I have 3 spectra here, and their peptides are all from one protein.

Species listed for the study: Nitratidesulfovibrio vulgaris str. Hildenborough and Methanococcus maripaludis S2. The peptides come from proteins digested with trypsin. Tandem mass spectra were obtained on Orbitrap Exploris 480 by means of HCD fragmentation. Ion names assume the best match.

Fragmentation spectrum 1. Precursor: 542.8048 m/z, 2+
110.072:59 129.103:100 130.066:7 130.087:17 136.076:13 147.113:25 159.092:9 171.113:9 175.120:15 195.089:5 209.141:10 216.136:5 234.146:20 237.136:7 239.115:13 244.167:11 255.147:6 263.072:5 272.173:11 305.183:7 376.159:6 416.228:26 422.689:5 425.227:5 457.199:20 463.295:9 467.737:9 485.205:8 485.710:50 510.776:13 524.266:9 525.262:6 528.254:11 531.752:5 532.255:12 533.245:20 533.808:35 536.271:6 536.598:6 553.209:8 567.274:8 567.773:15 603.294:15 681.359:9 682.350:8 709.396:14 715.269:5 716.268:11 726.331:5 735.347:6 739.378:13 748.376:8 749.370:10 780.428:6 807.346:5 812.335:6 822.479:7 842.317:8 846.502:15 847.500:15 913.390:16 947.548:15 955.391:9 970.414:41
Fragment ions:
  147.113 y1+ +K
  234.146 y2+ +S
  305.183 y3+ +A
  846.502 y8+
  947.548 y9+ +T
  239.115 b2+ +HT
  681.359 b6+
  780.428 b7+ +V
  129.103 y1-H2O+
  130.087 y1-NH3+
  216.136 y2-H2O+
  110.072 Imm-H
  847.500 y8+ iso1
Rank 1: HTLTEVVASK
Probability: 99%

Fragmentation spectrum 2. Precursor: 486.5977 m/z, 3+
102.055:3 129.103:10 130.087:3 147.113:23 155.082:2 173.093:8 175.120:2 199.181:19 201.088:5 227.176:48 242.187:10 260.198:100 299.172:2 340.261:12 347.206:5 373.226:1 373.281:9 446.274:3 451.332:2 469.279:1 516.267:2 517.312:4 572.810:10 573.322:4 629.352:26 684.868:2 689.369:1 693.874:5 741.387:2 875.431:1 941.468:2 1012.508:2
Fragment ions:
  175.120 y1+ +R
  347.206 y3+ +AT
  446.274 y4+ +V
  517.312 y5+ +A
  875.431 y9+
  516.267 y10++ +R
  572.810 y11++ +I
  629.352 y12++ +I
  693.874 y13++ +E
  201.088 b2+ +AE
  941.468 b9+
  1012.508 b10+ +A
  684.868 y13-H2O++
  173.093 a2+
  102.055 Imm-E
Rank 1: AEIIRGEGDAVATR
Probability: 99%

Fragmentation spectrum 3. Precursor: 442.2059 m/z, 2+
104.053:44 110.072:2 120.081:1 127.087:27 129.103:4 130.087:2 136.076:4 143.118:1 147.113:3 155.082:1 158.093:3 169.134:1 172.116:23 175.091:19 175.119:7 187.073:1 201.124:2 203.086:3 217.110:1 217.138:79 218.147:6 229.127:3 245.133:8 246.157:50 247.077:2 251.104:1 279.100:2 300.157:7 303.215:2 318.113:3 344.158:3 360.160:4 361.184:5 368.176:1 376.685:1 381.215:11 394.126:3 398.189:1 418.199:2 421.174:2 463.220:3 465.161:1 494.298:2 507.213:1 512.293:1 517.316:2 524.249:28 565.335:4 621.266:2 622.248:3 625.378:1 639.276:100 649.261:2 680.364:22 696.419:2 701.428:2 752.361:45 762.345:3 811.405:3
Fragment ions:
  175.119 y1+ +R
  246.157 y2+ +A
  361.184 y3+ +D
  524.249 y4+ +Y
  639.276 y5+ +D
  752.361 y6+ +L
  376.685 y6++
  245.133 b2+ +ML
  360.160 b3+ +D
  158.093 y1-NH3+
  229.127 y2-NH3+
  344.158 y3-NH3+
  621.266 y5-H2O+
  622.248 y5-NH3+
  217.138 a2+
  187.073 internal-DA
  251.104 internal-DY-CO
  279.100 internal-DY
  394.126 internal-DYD
  465.161 internal-DYDA
  507.213 internal-LDYD
  104.053 Imm-M
  136.076 Imm-Y
Rank 1: MLDYDAR
Probability: 99%
Probably co-isolated: AMDAIYAK (2+, m/z 441.73): y1+ 147.113, b2+ 203.086, b3+ 318.113, y3+ 381.215, y4+ 494.298, y5+ 565.335, y6+ 680.364, y7+ 811.405

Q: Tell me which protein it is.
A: Protein HflC (DVU_0683, Q72E95, Nitratidesulfovibrio vulgaris).

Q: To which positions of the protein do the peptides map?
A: MLDYDAR (66-72), HTLTEVVASK (129-138), AEIIRGEGDAVATR (224-237).

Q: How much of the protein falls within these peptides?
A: The covered part amounts to 31 of 283 residues (11%).